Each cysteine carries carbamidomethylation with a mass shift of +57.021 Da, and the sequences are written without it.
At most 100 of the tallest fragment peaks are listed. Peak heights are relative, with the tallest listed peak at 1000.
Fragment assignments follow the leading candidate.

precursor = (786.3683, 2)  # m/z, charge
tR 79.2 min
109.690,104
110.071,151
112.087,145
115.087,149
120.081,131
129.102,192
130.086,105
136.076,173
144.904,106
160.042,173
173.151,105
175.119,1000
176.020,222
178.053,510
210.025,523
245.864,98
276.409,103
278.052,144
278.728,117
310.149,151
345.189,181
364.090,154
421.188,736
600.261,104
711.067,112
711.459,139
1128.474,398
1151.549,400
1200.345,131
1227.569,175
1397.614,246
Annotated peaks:
y1 +R: 175.12
y3 +MD: 421.19
y9: 1128.47
b3 +TSR: 345.19
b10: 1151.55
b12 +MD: 1397.61
immonium R-NH3: 112.09
immonium F: 120.08
immonium Y: 136.08
Best hit: TSRVPFQGYDMDR [90%]
PTMs: none
Calculated monoisotopic mass: 1570.7198 Da
Intensity explained: 47%
Bonds covered: 4 of 12
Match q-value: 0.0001
Protein match: Uncharacterized protein (LtaPh_2719700, A0A640KKQ5)
Location: 322-334
Stretches of unproven order: T1-R3, P5-D10, M11-D12

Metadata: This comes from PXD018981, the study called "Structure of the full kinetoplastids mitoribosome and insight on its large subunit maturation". Species in the dataset: Leishmania tarentolae and Trypanosoma cruzi cruzi. The protease used was trypsin. Setup: Q Exactive, HCD.